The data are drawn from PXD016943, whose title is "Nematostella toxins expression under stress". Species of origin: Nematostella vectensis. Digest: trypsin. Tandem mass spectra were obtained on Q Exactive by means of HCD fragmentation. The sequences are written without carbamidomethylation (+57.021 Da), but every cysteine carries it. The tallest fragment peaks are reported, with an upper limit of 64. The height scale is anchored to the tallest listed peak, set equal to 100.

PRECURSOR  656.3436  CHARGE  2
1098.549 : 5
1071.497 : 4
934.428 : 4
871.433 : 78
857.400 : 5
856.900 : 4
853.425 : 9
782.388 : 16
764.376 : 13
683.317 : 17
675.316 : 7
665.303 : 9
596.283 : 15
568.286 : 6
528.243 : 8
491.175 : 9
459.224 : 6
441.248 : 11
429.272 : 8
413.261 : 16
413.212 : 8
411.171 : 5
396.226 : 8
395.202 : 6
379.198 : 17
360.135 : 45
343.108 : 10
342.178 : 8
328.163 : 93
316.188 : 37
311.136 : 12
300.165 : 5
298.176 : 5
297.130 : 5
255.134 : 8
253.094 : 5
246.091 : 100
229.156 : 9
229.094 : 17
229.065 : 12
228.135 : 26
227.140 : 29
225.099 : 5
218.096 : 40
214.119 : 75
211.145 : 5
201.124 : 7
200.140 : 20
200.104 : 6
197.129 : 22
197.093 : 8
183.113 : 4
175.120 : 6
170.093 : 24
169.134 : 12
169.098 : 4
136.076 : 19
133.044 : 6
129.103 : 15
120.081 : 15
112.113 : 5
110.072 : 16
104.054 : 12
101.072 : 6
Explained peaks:
413.212: y4
528.243: y5
675.316: y6
871.433: y8
214.119: b2
328.163: b3
441.248: b4
395.202: y4-H2O
853.425: y8-H2O
197.093: b2-NH3
311.136: b3-NH3
300.165: a3
342.178: internal NNI
459.224: internal PVFD
596.283: internal PVFDH
683.317: internal PVFDHS
110.072: imm. H
120.081: imm. F
Top hit: VNNIPVFDHSVA (99%)
Molecular formula: C59H90N16O18; Precursor mass error: +8.2 ppm; Matched intensity: 38%; Bond coverage: 6 of 11; Source protein: Uncharacterized protein (NEMVEDRAFT_v1g239906, A7RQ40); Protein positions: 170-181; Measured neutral mass: 1310.673 Da; Termini: one end was not made by the enzyme